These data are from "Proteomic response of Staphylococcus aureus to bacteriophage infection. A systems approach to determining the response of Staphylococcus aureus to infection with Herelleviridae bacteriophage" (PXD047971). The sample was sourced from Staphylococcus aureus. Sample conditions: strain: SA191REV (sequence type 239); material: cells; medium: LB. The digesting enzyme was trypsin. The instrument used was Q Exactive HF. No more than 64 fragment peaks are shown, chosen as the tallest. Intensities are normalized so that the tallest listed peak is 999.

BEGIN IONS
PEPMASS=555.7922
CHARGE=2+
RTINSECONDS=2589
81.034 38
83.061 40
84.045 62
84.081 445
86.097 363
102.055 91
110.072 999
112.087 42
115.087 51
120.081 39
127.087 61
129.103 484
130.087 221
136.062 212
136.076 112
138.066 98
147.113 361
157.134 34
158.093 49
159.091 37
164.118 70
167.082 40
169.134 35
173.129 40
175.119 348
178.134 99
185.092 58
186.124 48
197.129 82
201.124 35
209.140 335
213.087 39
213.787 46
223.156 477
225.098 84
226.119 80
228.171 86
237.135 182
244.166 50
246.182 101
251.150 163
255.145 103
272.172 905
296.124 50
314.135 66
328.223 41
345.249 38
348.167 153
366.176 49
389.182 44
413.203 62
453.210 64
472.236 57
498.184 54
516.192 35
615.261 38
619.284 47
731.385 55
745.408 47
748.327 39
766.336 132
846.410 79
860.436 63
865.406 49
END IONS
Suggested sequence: HIDSPSEVVK, probability 99%
PTMs: none
Chemical formula: C48H79N13O17
Theoretical neutral mass: 1109.5717 Da
Precursor error: -1.7 ppm
From protein: Small ribosomal subunit protein bS1 (rpsA, Q99U14)
Position in protein: 53-62
Protein's organism: Staphylococcus aureus
Observed mass: 1109.570 Da
Termini: one end was not made by the enzyme
Explained peaks: immonium E-H2O (84.045) | immonium K-NH3 (84.081) | immonium L/I (86.097) | immonium E (102.055) | immonium H (110.072) | y1-H2O (129.103) | y1-NH3 (130.087) | y1 (147.113) | a2 (223.156) | y2-H2O (228.171) | y2 (246.182) | b2 (251.150) | PSE-H2O internal (296.124) | PSE internal (314.135) | y3-NH3 (328.223) | y3 (345.249) | b3-H2O (348.167) | b3 (366.176) | IDSP internal (413.203) | b4 (453.210) | b6-H2O (619.284) | y7 (745.408) | b7-H2O (748.327) | b7 (766.336) | y8 (860.436) | b8 (865.406)